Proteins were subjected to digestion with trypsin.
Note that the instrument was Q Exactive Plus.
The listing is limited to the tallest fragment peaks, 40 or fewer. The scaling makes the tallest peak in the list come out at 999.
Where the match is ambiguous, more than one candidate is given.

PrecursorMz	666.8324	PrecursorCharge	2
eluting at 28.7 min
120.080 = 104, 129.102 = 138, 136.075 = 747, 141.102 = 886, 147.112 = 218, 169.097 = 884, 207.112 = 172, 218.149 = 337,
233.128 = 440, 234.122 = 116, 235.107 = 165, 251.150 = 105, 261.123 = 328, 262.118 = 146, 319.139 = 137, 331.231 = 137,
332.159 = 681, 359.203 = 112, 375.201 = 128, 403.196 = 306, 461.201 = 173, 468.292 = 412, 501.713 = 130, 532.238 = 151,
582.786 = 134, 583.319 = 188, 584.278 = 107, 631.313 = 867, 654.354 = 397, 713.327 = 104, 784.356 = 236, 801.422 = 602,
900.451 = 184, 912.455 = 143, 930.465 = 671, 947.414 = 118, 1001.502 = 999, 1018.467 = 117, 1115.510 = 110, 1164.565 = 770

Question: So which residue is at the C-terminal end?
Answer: It is lysine (K).

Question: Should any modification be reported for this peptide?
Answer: No modification to report.

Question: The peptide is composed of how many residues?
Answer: Its length is 12 residues.

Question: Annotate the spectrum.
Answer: 147.112 = y_1+, 218.149 = y_2+, 331.231 = y_3+, 468.292 = y_4+, 583.319 = y_5+, 654.354 = y_6+, 801.422 = y_7+, 930.465 = y_8+, 1001.502 = y_9+, 1164.565 = y_10+, 582.786 = y_10++, 631.313 = y_11++, 169.097 = b_2+, 332.159 = b_3+, 403.196 = b_4+, 532.238 = b_5+, 501.713 = b_9++, 1115.510 = b_10+, 129.102 = y_1-H2O+, 912.455 = y_8-H2O+, 141.102 = a_2+, 375.201 = a_4+, 207.112 = internal YA-CO, 233.128 = internal PY-CO, 235.107 = internal YA, 251.150 = internal HL, 261.123 = internal PY, 461.201 = internal PYAE, 120.080 = imm F, 136.075 = imm Y

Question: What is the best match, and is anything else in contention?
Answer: APYAEFADHLAK
Confidence: very high, 99%

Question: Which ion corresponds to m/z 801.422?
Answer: At m/z 801.422 the ion is y_7+, which denotes the last 7 residues (FADHLAK), charge 1+.

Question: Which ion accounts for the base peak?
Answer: m/z 1001.502 is labelled y_9+, which refers to the last 9 residues (AEFADHLAK), charge 1+.

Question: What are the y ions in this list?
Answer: y1, y2, y3, y4, y5, y6, y7, y8, y9, y10 and y11.